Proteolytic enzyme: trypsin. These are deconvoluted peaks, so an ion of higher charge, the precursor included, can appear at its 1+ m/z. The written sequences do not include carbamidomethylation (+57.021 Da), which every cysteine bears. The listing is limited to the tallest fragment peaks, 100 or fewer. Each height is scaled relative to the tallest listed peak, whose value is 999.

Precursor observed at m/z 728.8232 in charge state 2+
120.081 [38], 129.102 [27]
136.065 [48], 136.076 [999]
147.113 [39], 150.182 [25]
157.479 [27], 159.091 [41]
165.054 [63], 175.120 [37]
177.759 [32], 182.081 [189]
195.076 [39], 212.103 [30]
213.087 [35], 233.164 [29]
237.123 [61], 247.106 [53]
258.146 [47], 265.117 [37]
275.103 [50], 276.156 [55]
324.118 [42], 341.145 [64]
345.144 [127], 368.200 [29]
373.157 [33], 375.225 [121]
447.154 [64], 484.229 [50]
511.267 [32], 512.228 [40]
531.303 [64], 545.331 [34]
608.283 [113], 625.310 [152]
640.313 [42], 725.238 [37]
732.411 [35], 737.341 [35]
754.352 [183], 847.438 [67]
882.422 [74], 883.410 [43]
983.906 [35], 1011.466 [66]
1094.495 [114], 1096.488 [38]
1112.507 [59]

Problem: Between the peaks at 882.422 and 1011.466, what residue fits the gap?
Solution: Between the peaks lies a gap of 129.044, matching glutamate (E), for which the residue mass is 129.043.

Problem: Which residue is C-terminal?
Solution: Tyrosine [Y].

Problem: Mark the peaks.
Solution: 182.081 -> y1 +Y, 345.144 -> y2 +Y, 212.103 -> b2 +NP, 512.228 -> b5 +GGW, 625.310 -> b6 +L, 754.352 -> b7 +E, 882.422 -> b8 +Q, 1011.466 -> b9 +E, 1112.507 -> b10 +T, 195.076 -> b2-NH3, 608.283 -> b6-NH3, 1094.495 -> b10-H2O, 484.229 -> a5, 237.123 -> internal-TY-CO, 247.106 -> internal-TY-H2O, 265.117 -> internal-TY, 511.267 -> internal-PGGWL, 640.313 -> internal-PGGWLE, 136.076 -> immonium Y, 159.091 -> immonium W

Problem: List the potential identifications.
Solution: NPGGWLEQETYY
Confidence in the match: confident, 99%